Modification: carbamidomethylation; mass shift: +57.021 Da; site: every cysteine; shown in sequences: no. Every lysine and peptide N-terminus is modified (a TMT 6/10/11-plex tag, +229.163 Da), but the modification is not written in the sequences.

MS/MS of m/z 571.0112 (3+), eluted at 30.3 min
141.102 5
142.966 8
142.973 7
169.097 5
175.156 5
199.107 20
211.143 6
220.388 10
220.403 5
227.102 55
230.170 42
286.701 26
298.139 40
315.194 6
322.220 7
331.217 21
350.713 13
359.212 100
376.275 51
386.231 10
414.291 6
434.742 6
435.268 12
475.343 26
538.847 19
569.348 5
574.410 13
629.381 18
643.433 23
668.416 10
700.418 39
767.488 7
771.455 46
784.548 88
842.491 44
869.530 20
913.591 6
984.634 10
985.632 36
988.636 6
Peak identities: 376.275 = y1, 475.343 = y2, 286.701 = y3^2, 643.433 = y4, 322.220 = y4^2, 869.530 = y6, 435.268 = y6^2, 414.291 = b2, 629.381 = b5, 700.418 = b6, 771.455 = b7, 842.491 = b8, 298.139 = internal APE, 230.170 = intact tag
Interpretation: ALTGGAAAPEAPVK
ID confidence: 0.99
Elemental formula: C71[13C]8H133N17[15N]2O22; Explained intensity: 45%; Backbone bonds with an ion: 9 of 13; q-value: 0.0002; Species: Oceanidesulfovibrio marinus; Observed mass: 1710.012 Da; Order taken from the database: A1-L2, T3-G5, P9-E10

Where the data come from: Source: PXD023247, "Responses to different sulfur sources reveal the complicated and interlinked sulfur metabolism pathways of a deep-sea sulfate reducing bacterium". The sample was prepared from Oceanidesulfovibrio marinus. Sample details: run type: fraction series; strain: CS1; material: cells. Peptides were generated by digestion with trypsin. Fragmentation by HCD; spectra measured on Q Exactive Plus.